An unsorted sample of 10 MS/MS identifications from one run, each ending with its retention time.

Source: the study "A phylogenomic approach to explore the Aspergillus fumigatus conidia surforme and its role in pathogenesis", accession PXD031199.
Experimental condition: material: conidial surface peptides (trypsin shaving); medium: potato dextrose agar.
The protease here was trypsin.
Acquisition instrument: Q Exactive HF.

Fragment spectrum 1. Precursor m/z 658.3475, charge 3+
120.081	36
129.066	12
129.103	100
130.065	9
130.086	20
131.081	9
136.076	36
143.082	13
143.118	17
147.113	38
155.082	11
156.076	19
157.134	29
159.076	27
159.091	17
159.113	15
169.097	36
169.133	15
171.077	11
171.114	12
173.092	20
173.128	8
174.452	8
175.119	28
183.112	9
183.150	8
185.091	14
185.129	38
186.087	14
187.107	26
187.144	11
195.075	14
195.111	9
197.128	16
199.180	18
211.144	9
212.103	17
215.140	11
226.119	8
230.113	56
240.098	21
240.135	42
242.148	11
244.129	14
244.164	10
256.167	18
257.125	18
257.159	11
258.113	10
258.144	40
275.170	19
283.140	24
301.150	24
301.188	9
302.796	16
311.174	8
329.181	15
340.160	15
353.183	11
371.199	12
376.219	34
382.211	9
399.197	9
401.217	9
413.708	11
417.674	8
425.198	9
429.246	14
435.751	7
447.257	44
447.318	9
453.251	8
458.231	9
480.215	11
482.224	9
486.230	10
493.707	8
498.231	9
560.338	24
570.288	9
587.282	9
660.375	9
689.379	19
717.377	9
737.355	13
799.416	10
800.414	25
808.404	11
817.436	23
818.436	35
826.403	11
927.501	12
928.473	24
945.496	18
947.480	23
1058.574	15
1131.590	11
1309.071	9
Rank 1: VSAAAGGASTAALQQEIATQK [99%]
Annotation: 129.10 y1-H2O, 130.09 y1-NH3, 147.11 y1, 159.11 a2, 169.10 b2-H2O, 186.09 int. AGG, 187.11 b2, 212.10 int. SAA-H2O, 226.12 int. TAA-H2O, 230.11 int. SAA, 240.14 b3-H2O, 244.13 int. TAA, 257.13 int. AAGG, 257.16 y2-H2O, 258.14 b3, 275.17 y2, 283.14 int. ATQ-H2O, 301.15 int. ATQ, 301.19 a4, 311.17 b4-H2O, 329.18 b4, 376.22 y3, 382.21 b5-H2O, 429.25 y4-H2O, 447.26 y4, 560.34 y5, 689.38 y6, 800.41 y7-NH3, 817.44 y7, 826.40 b11-H2O, 928.47 y8-NH3, 945.50 y8, 1058.57 y9
Further peaks fit a co-eluting peptide: IAALESAGVTVER (2+, m/z 658.37): 175.12 y1, 185.13 b2, 256.17 b3, 818.44 y8, 947.48 y9, 1131.59 y11
Recorded at 44.8 min

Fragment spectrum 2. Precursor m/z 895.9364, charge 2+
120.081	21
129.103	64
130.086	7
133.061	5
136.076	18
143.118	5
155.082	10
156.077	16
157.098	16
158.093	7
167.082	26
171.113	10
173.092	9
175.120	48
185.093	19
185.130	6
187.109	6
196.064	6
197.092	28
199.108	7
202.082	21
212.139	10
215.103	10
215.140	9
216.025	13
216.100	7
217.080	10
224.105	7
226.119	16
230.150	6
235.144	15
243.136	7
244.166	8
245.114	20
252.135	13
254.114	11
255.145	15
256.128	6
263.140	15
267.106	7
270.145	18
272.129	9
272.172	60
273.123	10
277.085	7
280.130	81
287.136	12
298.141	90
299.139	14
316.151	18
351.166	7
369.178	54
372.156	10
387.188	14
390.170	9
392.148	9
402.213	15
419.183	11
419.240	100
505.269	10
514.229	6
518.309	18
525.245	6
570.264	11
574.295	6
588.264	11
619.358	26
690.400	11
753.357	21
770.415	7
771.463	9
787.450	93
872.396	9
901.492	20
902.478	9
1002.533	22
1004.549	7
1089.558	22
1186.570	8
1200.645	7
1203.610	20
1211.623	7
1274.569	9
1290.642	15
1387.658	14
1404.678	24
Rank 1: [+42.0106]-ATTANSNSTNPATVFPR [99%]
Annotation: 120.08 immonium F, 155.08 int. TA-H2O, 158.09 y1-NH3, 173.09 int. TA, 175.12 y1, 187.11 a2, 197.09 b2-H2O, 202.08 int. NS, 215.10 b2, 216.10 int. TN, 252.14 int. PAT-H2O, 255.15 y2-NH3, 270.15 int. PAT, 272.17 y2, 287.14 int. TAN, 298.14 b3-H2O, 316.15 b3, 369.18 b4-H2O, 387.19 b4, 402.21 y3-NH3, 419.24 y3, 518.31 y4, 588.26 b6, 619.36 y5, 690.40 y6, 770.42 y7-NH3, 787.45 y7, 901.49 y8, 1002.53 y9, 1089.56 y10, 1203.61 y11, 1290.64 y12, 1387.66 y13-NH3, 1404.68 y13
Recorded at 48.3 min

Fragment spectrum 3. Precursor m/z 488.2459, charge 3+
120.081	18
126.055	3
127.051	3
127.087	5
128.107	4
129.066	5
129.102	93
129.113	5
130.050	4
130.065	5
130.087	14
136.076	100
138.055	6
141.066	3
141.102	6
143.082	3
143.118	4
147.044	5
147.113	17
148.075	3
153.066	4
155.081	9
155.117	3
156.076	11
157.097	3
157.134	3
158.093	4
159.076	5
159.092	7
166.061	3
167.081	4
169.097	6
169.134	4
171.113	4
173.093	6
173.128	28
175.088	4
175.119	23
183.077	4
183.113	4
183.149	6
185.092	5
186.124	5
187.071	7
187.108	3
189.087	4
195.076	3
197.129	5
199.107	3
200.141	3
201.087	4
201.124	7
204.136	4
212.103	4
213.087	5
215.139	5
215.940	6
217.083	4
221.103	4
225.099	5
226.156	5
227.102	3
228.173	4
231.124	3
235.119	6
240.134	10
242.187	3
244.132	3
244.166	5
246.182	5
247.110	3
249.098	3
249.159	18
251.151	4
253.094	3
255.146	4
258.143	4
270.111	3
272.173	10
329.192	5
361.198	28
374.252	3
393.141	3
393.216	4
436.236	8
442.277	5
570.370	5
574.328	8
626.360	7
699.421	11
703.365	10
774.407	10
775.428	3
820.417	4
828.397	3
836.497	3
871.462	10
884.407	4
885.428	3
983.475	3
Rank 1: EAYIDPAEAEKAR [99%]
Annotation: 129.11 immonium R, 136.08 immonium Y, 158.09 y1-NH3, 173.09 a2, 175.12 y1, 183.08 b2-H2O, 201.09 b2, 374.25 y3, 436.24 y8(2+), 574.33 y5, 703.37 y6, 774.41 y7, 871.46 y8
Recorded at 36.1 min

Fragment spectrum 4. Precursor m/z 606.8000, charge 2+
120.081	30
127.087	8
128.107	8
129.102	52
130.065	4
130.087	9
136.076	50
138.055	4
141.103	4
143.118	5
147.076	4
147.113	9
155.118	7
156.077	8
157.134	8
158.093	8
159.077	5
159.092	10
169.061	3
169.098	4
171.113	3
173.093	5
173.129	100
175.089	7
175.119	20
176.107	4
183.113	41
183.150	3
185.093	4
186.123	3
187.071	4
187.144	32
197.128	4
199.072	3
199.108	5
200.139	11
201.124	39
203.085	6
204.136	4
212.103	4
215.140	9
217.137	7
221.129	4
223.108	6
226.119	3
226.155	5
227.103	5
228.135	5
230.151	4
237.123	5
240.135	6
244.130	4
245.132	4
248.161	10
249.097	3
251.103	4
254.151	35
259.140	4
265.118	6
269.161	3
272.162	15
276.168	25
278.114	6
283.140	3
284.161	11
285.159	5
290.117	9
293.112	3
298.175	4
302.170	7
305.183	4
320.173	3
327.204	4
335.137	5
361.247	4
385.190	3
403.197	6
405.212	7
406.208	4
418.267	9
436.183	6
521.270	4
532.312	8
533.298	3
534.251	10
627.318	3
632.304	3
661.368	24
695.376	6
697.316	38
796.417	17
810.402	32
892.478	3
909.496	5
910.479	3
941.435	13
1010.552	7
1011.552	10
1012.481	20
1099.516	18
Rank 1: ISAMIYEETR [99%]
Annotation: 136.08 immonium Y, 158.09 y1-NH3, 159.08 int. SA, 173.13 a2, 175.09 int. AM-CO, 175.12 y1, 183.11 b2-H2O, 201.12 b2, 203.09 int. AM, 217.14 int. MI-CO, 245.13 int. MI, 254.15 b3-H2O, 259.14 y2-NH3, 265.12 int. YE-CO, 272.16 b3, 276.17 y2, 290.12 int. SAM, 293.11 int. YE, 385.19 b4-H2O, 403.20 b4, 405.21 y3, 534.25 y4, 697.32 y5, 810.40 y6, 941.44 y7, 1012.48 y8, 1099.52 y9
Further peaks fit a co-eluting peptide: TVTITYNGITK (2+, m/z 605.84): 147.11 y1, 248.16 y2, 302.17 b3, 361.25 y3, 418.27 y4, 532.31 y5, 695.38 y6, 796.42 y7, 1010.55 y9
Recorded at 45.0 min

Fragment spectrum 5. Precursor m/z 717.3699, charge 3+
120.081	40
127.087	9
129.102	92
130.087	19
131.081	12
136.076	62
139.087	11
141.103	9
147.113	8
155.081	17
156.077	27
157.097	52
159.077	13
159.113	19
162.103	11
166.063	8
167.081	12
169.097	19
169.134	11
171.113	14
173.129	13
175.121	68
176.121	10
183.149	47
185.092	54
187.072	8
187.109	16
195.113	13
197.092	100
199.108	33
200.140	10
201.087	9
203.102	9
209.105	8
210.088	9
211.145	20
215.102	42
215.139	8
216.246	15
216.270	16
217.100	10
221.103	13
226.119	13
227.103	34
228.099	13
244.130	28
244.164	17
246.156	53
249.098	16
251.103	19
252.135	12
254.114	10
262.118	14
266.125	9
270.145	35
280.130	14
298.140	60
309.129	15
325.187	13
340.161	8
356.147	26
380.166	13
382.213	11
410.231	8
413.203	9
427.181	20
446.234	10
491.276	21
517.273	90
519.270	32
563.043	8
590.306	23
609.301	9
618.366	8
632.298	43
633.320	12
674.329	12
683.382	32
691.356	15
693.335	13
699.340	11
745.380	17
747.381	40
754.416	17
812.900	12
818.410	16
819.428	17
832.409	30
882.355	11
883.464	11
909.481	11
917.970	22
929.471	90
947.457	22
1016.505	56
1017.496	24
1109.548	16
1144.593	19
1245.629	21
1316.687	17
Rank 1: [+42.0106]-ATTPINGHATKSPSLDAAEAR [90%]
Annotation: 175.12 y1, 187.11 a2, 197.09 b2-H2O, 215.10 b2, 246.16 y2, 266.13 int. GHA, 298.14 b3-H2O, 309.13 int. NGH, 325.19 int. PIN, 380.17 int. NGHA, 413.20 b4, 446.23 y4, 517.27 y5, 519.27 int. PINGH, 590.31 int. PINGHA, 632.30 y6, 745.38 y7, 747.38 y15-NH3(2+), 812.90 y16(2+), 832.41 y8, 917.97 y18(2+), 929.47 y9, 1016.51 y10, 1144.59 y11, 1245.63 y12, 1316.69 y13
Recorded at 40.7 min

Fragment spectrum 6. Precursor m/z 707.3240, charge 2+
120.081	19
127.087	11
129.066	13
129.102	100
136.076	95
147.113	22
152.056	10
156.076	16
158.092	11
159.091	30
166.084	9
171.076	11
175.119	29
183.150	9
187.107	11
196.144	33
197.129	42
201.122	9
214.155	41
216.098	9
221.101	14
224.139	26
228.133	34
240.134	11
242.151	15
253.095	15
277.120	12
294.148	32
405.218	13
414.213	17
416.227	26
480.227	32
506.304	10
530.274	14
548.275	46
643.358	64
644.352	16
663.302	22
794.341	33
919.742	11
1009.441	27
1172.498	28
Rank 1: QLYSQMDASNTR [99%]
Annotation: 136.08 immonium Y, 158.09 y1-NH3, 175.12 y1, 214.16 a2, 224.14 b2-H2O, 242.15 b2, 405.22 b3, 530.27 y5-H2O, 548.28 y5, 663.30 y6, 794.34 y7, 1009.44 y9, 1172.50 y10
Recorded at 32.2 min

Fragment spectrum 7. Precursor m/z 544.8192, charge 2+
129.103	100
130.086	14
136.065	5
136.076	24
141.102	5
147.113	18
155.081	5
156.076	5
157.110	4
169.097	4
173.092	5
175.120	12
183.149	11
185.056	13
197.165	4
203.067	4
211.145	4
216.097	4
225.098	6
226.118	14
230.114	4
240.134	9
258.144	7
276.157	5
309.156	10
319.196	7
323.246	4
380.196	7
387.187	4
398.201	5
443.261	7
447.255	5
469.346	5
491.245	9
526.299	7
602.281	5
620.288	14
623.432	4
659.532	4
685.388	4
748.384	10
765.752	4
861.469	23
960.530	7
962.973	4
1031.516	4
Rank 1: KVLKESQEK [99%]
Annotation: 129.10 y1-H2O, 130.09 y1-NH3, 147.11 y1, 211.15 b2-NH3, 258.14 y2-H2O, 276.16 y2, 323.25 b3-H2O, 387.19 y3-NH3, 469.35 b4, 491.25 y4, 602.28 y5-H2O, 620.29 y5, 748.38 y6, 861.47 y7, 960.53 y8
Recorded at 22.1 min

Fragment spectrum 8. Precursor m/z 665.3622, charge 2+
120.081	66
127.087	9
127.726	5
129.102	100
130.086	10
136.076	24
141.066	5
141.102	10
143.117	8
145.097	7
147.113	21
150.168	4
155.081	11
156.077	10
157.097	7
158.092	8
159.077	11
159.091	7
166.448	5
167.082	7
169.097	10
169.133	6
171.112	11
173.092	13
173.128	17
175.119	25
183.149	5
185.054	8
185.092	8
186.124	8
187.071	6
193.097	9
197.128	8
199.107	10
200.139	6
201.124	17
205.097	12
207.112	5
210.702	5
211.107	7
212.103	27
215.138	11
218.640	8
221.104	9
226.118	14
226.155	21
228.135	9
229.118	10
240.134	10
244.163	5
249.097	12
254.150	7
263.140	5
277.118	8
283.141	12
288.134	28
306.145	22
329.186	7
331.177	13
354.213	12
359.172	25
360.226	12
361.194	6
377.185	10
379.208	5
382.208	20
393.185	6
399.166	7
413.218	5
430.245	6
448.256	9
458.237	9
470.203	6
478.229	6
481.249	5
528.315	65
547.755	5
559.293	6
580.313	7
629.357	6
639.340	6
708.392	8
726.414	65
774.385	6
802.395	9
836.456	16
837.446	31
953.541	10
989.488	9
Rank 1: FGTAVQPTPAGGVK [99%]
Annotation: 120.08 immonium F, 129.10 y1-H2O, 130.09 y1-NH3, 147.11 y1, 205.10 b2, 226.12 int. PAG, 283.14 int. PAGG, 288.13 b3-H2O, 306.15 b3, 359.17 b4-H2O, 360.23 y4, 377.19 b4, 382.21 int. PAGGV, 458.24 b5-H2O, 528.32 y6, 629.36 y7, 726.41 y8, 836.46 y9-H2O, 837.45 y9-NH3, 953.54 y10
Recorded at 36.1 min

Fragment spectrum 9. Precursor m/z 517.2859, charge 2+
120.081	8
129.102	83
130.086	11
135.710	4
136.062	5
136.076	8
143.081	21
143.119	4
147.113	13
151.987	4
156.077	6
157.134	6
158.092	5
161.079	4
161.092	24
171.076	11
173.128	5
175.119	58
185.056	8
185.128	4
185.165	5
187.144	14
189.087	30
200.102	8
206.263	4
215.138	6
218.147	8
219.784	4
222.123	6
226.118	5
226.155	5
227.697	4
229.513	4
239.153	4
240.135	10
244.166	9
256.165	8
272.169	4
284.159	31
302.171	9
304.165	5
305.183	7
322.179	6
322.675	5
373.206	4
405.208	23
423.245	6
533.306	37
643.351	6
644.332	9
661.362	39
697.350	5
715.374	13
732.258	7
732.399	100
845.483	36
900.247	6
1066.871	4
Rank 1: STIAQKTER [99%]
Annotation: 157.13 int. IA-CO, 158.09 y1-NH3, 161.09 a2, 171.08 b2-H2O, 175.12 y1, 185.13 int. IA, 187.14 int. TI-CO, 189.09 b2, 200.10 int. AQ, 215.14 int. TI, 284.16 b3-H2O, 302.17 b3, 304.17 y2, 322.18 y5-H2O(2+), 322.68 y5-NH3(2+), 373.21 b4, 405.21 y3, 423.25 y7(2+), 533.31 y4, 643.35 y5-H2O, 644.33 y5-NH3, 661.36 y5, 715.37 y6-NH3, 732.40 y6, 845.48 y7
Recorded at 21.1 min

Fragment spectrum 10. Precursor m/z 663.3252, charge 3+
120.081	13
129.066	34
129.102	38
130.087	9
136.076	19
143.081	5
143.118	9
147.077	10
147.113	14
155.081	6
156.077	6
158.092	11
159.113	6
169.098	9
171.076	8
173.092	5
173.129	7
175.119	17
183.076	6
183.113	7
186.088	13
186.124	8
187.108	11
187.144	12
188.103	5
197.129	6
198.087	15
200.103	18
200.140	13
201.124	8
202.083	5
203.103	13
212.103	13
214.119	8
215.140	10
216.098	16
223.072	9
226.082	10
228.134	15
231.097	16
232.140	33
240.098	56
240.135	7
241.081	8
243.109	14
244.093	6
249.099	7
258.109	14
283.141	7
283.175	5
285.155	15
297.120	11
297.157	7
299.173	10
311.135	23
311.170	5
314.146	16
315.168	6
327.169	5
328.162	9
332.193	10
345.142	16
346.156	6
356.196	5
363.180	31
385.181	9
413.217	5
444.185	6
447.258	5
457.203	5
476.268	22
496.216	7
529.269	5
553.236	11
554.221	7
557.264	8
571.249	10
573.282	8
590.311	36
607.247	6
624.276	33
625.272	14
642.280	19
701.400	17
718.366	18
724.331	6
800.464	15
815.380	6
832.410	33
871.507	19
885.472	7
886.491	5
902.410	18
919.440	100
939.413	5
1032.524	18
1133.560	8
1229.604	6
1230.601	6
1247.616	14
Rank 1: EQAQNAVNTLSNQNLMGR [99%]
Annotation: 158.09 y1-NH3, 173.13 int. LS-CO, 175.12 y1, 183.11 int. LS-H2O, 186.09 int. NA, 186.12 int. VN-CO, 187.14 int. TL-CO, 188.10 int. NT-CO, 197.13 int. TL-H2O, 198.09 int. NT-H2O, 200.10 int. QA, 200.14 int. NL-CO, 201.12 int. LS, 202.08 int. SN, 214.12 int. VN, 215.14 int. TL, 216.10 int. NT, 228.13 int. NL, 232.14 y2, 240.10 b2-H2O, 241.08 b2-NH3, 243.11 int. QN, 258.11 b2, 285.16 int. NAV, 297.16 int. VNT-H2O, 311.14 b3-H2O, 314.15 int. AQN, 315.17 int. VNT, 328.16 int. QAQ, 346.16 y3-NH3, 356.20 int. QNL, 363.18 y3, 385.18 int. AQNA, 413.22 int. QNAV, 444.19 int. SNQN, 457.20 b4, 476.27 y4, 553.24 b5-H2O, 554.22 b5-NH3, 571.25 b5, 573.28 y5-NH3, 590.31 y5, 624.28 b6-H2O, 642.28 b6, 718.37 y6, 724.33 b7-NH3, 815.38 y7-NH3, 832.41 y7, 902.41 y8-NH3, 919.44 y8, 939.41 b9-NH3, 1032.52 y9, 1229.60 y11-H2O, 1230.60 y11-NH3, 1247.62 y11
Recorded at 44.8 min